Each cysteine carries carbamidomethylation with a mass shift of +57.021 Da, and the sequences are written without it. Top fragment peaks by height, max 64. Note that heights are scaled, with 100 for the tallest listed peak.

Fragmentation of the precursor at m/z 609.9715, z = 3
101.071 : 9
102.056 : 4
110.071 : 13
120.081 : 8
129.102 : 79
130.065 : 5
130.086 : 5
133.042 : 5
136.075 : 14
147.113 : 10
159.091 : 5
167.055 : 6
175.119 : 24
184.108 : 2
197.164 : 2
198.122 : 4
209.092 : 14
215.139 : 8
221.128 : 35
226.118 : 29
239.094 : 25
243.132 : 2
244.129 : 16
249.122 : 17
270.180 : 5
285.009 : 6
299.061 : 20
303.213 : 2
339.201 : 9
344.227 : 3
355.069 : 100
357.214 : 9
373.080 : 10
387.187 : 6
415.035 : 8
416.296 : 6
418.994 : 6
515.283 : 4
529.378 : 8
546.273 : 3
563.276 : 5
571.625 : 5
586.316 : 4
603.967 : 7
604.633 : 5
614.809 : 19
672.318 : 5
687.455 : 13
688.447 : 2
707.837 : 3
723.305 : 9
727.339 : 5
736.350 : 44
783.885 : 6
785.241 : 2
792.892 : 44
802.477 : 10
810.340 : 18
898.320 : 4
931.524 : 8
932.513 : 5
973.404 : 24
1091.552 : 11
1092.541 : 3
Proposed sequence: DKLGADHCEDSAILKR
ID confidence: secure
Modified residues: only the fixed ones | Precursor mass error: -1.0 ppm | Intensity explained: 39% | Bond coverage: 14 of 15 | Protein match: Nuclear pore membrane glycoprotein 210-like (NUP210L, Q5VU65) | Protein positions: 1791-1806 | Protein's organism: Homo sapiens | Precursor neutral mass: 1826.893 Da | Order not fixed by the main ion series: S11-A12
Assignments:
101.071 : 9 = ?
102.056 : 4 = Imm-E
110.071 : 13 = Imm-H
120.081 : 8 = ?
129.102 : 79 = ?
130.065 : 5 = ?
130.086 : 5 = ?
133.042 : 5 = Imm-C(cam)
136.075 : 14 = ?
147.113 : 10 = ?
159.091 : 5 = ?
167.055 : 6 = ?
175.119 : 24 = y1
184.108 : 2 = ?
197.164 : 2 = ?
198.122 : 4 = ?
209.092 : 14 = ?
215.139 : 8 = ?
221.128 : 35 = ?
226.118 : 29 = b2-H2O
239.094 : 25 = ?
243.132 : 2 = ?
244.129 : 16 = b2
249.122 : 17 = ?
270.180 : 5 = ?
285.009 : 6 = ?
299.061 : 20 = ?
303.213 : 2 = y2
339.201 : 9 = b3-H2O
344.227 : 3 = y6++
355.069 : 100 = ?
357.214 : 9 = b3
373.080 : 10 = ?
387.187 : 6 = DSAI internal
415.035 : 8 = ?
416.296 : 6 = y3
418.994 : 6 = ?
515.283 : 4 = ?
529.378 : 8 = y4
546.273 : 3 = y9++
563.276 : 5 = ?
571.625 : 5 = y15+++
586.316 : 4 = ?
603.967 : 7 = prec-H2O+++
604.633 : 5 = ?
614.809 : 19 = y10++
672.318 : 5 = y11++
687.455 : 13 = y6
688.447 : 2 = ?
707.837 : 3 = y12++
723.305 : 9 = ?
727.339 : 5 = y13-H2O++
736.350 : 44 = y13++
783.885 : 6 = y14-H2O++
785.241 : 2 = ?
792.892 : 44 = y14++
802.477 : 10 = y7
810.340 : 18 = ?
898.320 : 4 = ?
931.524 : 8 = y8
932.513 : 5 = ?
973.404 : 24 = ?
1091.552 : 11 = y9
1092.541 : 3 = ?

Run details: Organism of origin: Homo sapiens. Enzyme used for proteolysis: trypsin. The fragmentation method was HCD.